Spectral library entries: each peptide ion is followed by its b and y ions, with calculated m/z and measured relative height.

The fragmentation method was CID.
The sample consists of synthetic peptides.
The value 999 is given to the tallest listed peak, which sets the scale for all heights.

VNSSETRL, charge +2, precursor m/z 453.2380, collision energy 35
- 214.119[441] b2
- 288.203[59] y2
- 301.151[118] b3
- 388.183[176] b4
- 389.251[176] y3
- 403.704[59] y7++
- 517.225[29] b5
- 518.293[264] y4
- 605.325[264] y5
- 692.357[999] y6
- 774.374[29] b7
- 806.400[88] y7

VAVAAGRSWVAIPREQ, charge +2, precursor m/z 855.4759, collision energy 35
- 270.181[12] b3
- 341.218[25] b4
- 412.255[25] b5
- 469.277[25] b6
- 499.283[12] b10++
- 529.273[537] y4
- 621.341[25] y10++
- 625.378[175] b7
- 642.357[162] y5
- 649.852[37] y11++
- 685.370[75] y12++
- 712.410[75] b8
- 713.394[275] y6
- 717.920[450] b14++
- 720.889[62] y13++
- 770.423[62] y14++
- 782.441[887] b15++
- 805.942[50] y15++
- 812.462[162] y7
- 898.489[75] b9
- 997.558[150] b10
- 998.542[250] y8
- 1068.595[350] b11
- 1085.574[412] y9
- 1181.679[999] b12
- 1278.732[12] b13
- 1298.696[12] y11

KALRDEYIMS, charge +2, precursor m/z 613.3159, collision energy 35
- 237.090[70] y2
- 438.732[30] b7++
- 469.325[20] b4
- 495.274[430] b8++
- 549.268[20] y9++
- 560.795[999] b9++
- 584.352[80] b5
- 642.280[10] y5
- 713.394[40] b6
- 876.457[90] b7
- 989.541[290] b8
- 1026.492[20] y8
- 1097.530[50] y9

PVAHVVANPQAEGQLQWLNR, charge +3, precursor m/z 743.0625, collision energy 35
- 268.166[20] b3
- 289.162[140] y2
- 294.666[40] y4++
- 302.184[20] b6++
- 358.696[40] y5++
- 394.724[40] b8++
- 402.246[240] y3
- 405.224[30] b4
- 415.238[50] y6++
- 479.267[40] y7++
- 504.293[40] b5
- 507.280[250] b10++
- 542.799[170] b11++
- 572.299[80] y9++
- 588.325[719] y4
- 603.361[80] b6
- 607.320[270] b12++
- 635.831[190] b13++
- 671.847[60] y11++
- 674.398[80] b7
- 699.860[460] b14++
- 716.384[569] y5
- 720.373[180] y12++
- 756.402[230] b15++
- 777.395[60] y13++
- 788.441[270] b8
- 812.913[70] y14++
- 820.431[789] b16++
- 829.468[210] y6
- 862.447[80] y15++
- 885.494[30] b9
- 911.982[50] y16++
- 913.471[490] b17++
- 957.526[130] y7
- 970.013[999] b18++
- 980.511[20] y17++
- 1013.553[160] b10
- 1014.548[260] y8
- 1016.030[90] y18++
- 1027.034[260] b19++
- 1065.564[20] y19++
- 1084.590[70] b11
- 1143.591[110] y9
- 1213.632[60] b12
- 1214.628[90] y10
- 1398.712[20] b14

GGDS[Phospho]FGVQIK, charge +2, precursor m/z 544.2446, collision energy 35
- 230.077[150] b3
- 260.197[470] y2
- 346.211[10] y6++
- 388.255[999] y3
- 397.076[90] b4
- 429.710[70] y7++
- 487.324[539] y4
- 515.734[100] y9++
- 601.165[20] b6
- 691.414[420] y6
- 700.234[80] b7
- 828.292[100] b8
- 858.412[180] y7
- 941.376[220] b9
- 973.439[20] y8

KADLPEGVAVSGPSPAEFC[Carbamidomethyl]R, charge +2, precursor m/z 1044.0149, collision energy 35
- 315.166[30] b3
- 335.150[20] y2
- 428.250[110] b4
- 482.218[100] y3
- 525.303[20] b5
- 554.248[10] y10++
- 611.261[60] y4
- 654.346[110] b6
- 654.843[30] b14++
- 682.298[30] y5
- 688.835[10] y13++
- 711.367[30] b7
- 717.346[10] y14++
- 779.350[220] y6
- 781.867[30] y15++
- 810.436[250] b8
- 830.393[160] y16++
- 866.383[30] y7
- 881.473[170] b9
- 886.935[230] y17++
- 944.449[30] y18++
- 956.959[10] b19++
- 963.435[270] y8
- 979.967[70] y19++
- 980.541[440] b10
- 1020.457[559] y9
- 1067.573[120] b11
- 1107.489[999] y10
- 1124.595[90] b12
- 1206.557[390] y11
- 1277.594[709] y12
- 1308.679[100] b14
- 1376.663[80] y13
- 1433.684[360] y14
- 1476.769[30] b16
- 1562.727[60] y15
- 1605.812[60] b17
- 1659.780[739] y16
- 1752.880[20] b18
- 1772.864[100] y17
- 1887.891[20] y18
- 1912.911[20] b19
- 1958.928[20] y19

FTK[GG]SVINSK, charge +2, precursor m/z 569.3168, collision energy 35
- 234.145[30] y2
- 249.123[40] b2
- 348.188[120] y3
- 445.259[300] y7++
- 461.272[110] y4
- 491.261[160] b3
- 496.264[150] b8++
- 560.340[999] y5
- 578.293[20] b4
- 647.372[290] y6
- 677.362[60] b5
- 790.446[90] b6
- 889.510[140] y7
- 904.489[40] b7
- 991.521[20] b8

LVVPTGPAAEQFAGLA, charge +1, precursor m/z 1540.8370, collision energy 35
- 606.325[20] y6
- 735.367[20] y7
- 806.477[30] b9
- 935.520[40] b10
- 974.494[40] y10
- 1031.516[80] y11
- 1063.578[60] b11
- 1210.647[110] b12
- 1229.616[999] y13
- 1281.684[210] b13
- 1328.684[270] y14
- 1338.705[110] b14
- 1451.789[699] b15

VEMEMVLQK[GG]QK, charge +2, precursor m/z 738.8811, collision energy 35
- 229.118[70] b2
- 275.171[50] y2
- 360.159[90] b3
- 429.264[10] y6++
- 489.201[120] b4
- 494.784[20] y7++
- 517.309[559] y3
- 559.305[30] y8++
- 601.799[120] b9++
- 620.242[250] b5
- 624.826[629] y9++
- 645.368[719] y4
- 665.828[20] b10++
- 689.347[110] y10++
- 719.310[410] b6
- 758.452[999] y5
- 832.394[380] b7
- 857.520[460] y6
- 960.453[190] b8
- 988.561[360] y7
- 1117.603[170] y8
- 1202.591[130] b9
- 1248.644[100] y9
- 1330.649[190] b10

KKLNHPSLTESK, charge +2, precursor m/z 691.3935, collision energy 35
- 234.145[140] y2
- 257.197[30] b2
- 363.187[20] y3
- 370.281[50] b3
- 464.235[100] y4
- 484.324[80] b4
- 506.757[10] y9++
- 510.303[50] b9++
- 563.299[140] y10++
- 574.825[140] b10++
- 577.319[40] y5
- 618.341[310] b11++
- 621.383[689] b5
- 627.346[999] y11++
- 664.351[130] y6
- 718.436[30] b6
- 761.404[869] y7
- 805.468[10] b7
- 898.463[210] y8
- 918.552[150] b8
- 1012.506[200] y9
- 1019.600[100] b9
- 1125.590[290] y10
- 1148.642[420] b10
- 1235.674[60] b11
- 1253.685[50] y11

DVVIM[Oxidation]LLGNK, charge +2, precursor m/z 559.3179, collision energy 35
- 215.103[280] b2
- 261.156[120] y2
- 272.676[30] y5++
- 314.171[340] b3
- 318.177[729] y3
- 402.736[110] y7++
- 427.255[210] b4
- 431.261[350] y4
- 452.270[549] y8++
- 501.804[40] y9++
- 544.345[180] y5
- 574.291[130] b5
- 687.375[320] b6
- 691.381[490] y6
- 800.459[999] b7
- 804.465[689] y7
- 857.480[240] b8
- 903.533[679] y8
- 971.523[140] b9